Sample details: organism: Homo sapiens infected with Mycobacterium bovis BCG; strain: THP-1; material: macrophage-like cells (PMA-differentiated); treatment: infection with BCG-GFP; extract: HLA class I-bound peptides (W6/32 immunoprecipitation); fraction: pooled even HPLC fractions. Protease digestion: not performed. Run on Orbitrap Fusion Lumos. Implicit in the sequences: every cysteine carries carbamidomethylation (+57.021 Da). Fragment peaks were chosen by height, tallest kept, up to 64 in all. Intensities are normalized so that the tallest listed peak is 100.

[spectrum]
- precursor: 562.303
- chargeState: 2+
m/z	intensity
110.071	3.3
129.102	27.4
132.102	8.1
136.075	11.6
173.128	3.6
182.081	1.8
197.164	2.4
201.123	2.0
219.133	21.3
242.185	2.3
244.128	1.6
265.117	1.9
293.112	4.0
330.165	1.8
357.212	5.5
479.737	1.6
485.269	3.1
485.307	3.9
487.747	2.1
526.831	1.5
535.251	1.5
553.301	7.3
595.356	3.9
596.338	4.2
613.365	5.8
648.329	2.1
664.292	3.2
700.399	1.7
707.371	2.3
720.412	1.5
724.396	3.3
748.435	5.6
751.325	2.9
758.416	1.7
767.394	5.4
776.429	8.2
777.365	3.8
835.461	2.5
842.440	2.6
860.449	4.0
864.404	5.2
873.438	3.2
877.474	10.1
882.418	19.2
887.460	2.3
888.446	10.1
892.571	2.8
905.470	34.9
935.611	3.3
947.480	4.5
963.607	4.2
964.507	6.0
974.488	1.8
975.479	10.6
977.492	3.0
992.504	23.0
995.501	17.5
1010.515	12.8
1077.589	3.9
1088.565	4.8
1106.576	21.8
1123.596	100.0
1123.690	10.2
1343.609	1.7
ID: KLDKQYESL [99%]
PTMs: none
Formula: C50H82N12O17
Bonds covered: 8 of 8
Order not shown by the fragments: none
Explained peaks:
ion	m/z
y1	132.102
immonium Y	136.075
y2-H2O	201.123
y2	219.133
b2	242.185
internal-DK	244.128
internal-YE-CO	265.117
internal-YE	293.112
y3-H2O	330.165
b3	357.212
internal-LDKQ	485.269
b4	485.307
b8-H2O++	487.747
internal-DKQY	535.251
parent-H2O++	553.301
b5-H2O	595.356
b5-NH3	596.338
b5	613.365
a6	748.435
b6-H2O	758.416
y6	767.394
b6	776.429
y7-H2O	864.404
a7	877.474
y7	882.418
b7-H2O	887.460
b7-NH3	888.446
b7	905.470
a8	964.507
b8-H2O	974.488
b8-NH3	975.479
y8-H2O	977.492
b8	992.504
y8	995.501
parent	1123.596